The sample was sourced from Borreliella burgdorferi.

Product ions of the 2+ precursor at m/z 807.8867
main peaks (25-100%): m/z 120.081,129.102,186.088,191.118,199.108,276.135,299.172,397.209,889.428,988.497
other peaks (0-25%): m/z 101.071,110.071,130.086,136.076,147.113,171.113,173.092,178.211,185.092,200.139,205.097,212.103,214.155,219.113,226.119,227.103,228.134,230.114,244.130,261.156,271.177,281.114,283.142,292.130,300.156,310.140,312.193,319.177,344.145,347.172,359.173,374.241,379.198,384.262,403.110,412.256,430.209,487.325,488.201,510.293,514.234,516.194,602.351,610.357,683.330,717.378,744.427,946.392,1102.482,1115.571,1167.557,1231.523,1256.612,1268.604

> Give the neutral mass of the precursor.
It comes to 1613.759 Da, via (m/z − 1.00728) × 2.

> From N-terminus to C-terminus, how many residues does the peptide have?
15 residues long.

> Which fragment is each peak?
147.11 y1 +K; 261.16 y2 +N; 374.24 y3 +I; 487.33 y4 +L; 602.35 y5 +D; 717.38 y6 +D; 889.43 y8 +GD; 988.50 y9 +V; 129.10 y1-H2O; 130.09 y1-NH3; 244.13 y2-NH3; 110.07 immonium H; 120.08 immonium F

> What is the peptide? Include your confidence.
[Acetyl]-AFGATHVGDDDLINK
Estimated confidence: 0.90

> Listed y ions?
y1, y2, y3, y4, y5, y6, y8 and y9.

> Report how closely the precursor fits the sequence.
Referenced to the computed m/z of 807.8916, the error is -6.0 ppm.

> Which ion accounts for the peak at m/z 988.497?
Ion y9 is the peak at m/z 988.497: the last 9 residues (VGDDDLINK), charge 1+.